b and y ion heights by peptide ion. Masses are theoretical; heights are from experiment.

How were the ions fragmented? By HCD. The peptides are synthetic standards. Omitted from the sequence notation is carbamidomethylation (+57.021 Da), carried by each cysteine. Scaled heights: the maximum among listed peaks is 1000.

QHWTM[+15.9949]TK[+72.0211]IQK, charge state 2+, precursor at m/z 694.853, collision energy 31
147.113 1000 "y1"
266.125 568 "b2"
275.171 762 "y2"
388.255 178 "y3"
401.171 69 "b6 2+"
452.204 289 "b3"
562.294 38 "y8 2+"
588.372 220 "y4"
630.824 188 "y9 2+"
689.419 178 "y5"
700.287 64 "b5"
836.455 261 "y6"
937.502 291 "y7"
1114.535 69 "b8"
1123.582 324 "y8"
1242.594 22 "b9"

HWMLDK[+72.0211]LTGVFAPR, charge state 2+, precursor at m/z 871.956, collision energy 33
175.119 1000 "y1"
272.172 190 "y2"
324.146 639 "b2"
860.499 151 "y8"
883.413 138 "b6"
1060.615 170 "y9"
1175.642 130 "y10"
1288.726 314 "y11"
1419.766 521 "y12"
1605.846 169 "y13"

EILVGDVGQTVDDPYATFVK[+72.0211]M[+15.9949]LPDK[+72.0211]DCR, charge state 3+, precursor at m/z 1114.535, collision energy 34
175.119 243 "y1"
243.134 1000 "b2"
356.218 852 "b3"
431.690 23 "y6 2+"
455.286 212 "b4"
512.308 58 "b5"
627.335 335 "b6"
726.403 269 "b7"
783.425 71 "b8"
911.483 131 "b9"
1012.531 84 "b10"
1111.599 67 "b11"
1226.626 61 "b12"
1341.653 276 "b13"
1672.807 63 "b16"

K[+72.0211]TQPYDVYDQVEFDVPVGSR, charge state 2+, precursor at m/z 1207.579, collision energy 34
175.119 163 "y1"
262.151 26 "y2"
302.171 267 "b2"
319.172 131 "y3"
418.241 34 "y4"
430.230 323 "b3"
515.294 1000 "y5"
614.362 813 "y6"
729.389 158 "y7"
805.373 34 "b6"
876.457 146 "y8"
1005.500 292 "y9"
1048.497 140 "b17 2+"
1104.568 120 "y10"
1232.627 176 "y11"
1347.654 238 "y12"
1510.717 380 "y13"
1609.786 120 "y14"
1724.813 107 "y15"
1887.876 32 "y16"
1984.929 181 "y17"

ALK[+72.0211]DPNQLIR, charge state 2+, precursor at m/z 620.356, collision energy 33
175.119 103 "y1"
185.128 72 "b2"
288.203 41 "y2"
299.166 7 "b5 2+"
370.724 54 "y6 2+"
385.245 108 "b3"
401.287 32 "y3"
500.271 24 "b4"
528.296 26 "y8 2+"
529.346 17 "y4"
584.838 10 "y9 2+"
643.389 28 "y5"
740.441 1000 "y6"
839.426 18 "b7"
855.468 370 "y7"
952.510 6 "b8"
1055.584 223 "y8"

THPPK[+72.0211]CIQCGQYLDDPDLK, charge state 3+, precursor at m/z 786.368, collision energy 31
147.113 246 "y1"
239.114 316 "b2"
260.197 299 "y2"
317.171 47 "b5 2+"
336.167 17 "b3"
375.224 38 "y3"
433.219 24 "b4"
472.277 1000 "y4"
489.743 85 "y8 2+"
582.283 30 "y10 2+"
587.304 144 "y5"
633.336 225 "b5"
702.330 313 "y6"
815.415 506 "y7"
906.450 3 "b7"
943.414 9 "b15 2+"
962.943 5 "y15 2+"
978.478 416 "y8"
1106.536 26 "y9"
1163.558 128 "y10"
1194.539 30 "b9"
1251.561 21 "b10"
1451.647 38 "y12"
1724.762 7 "y14"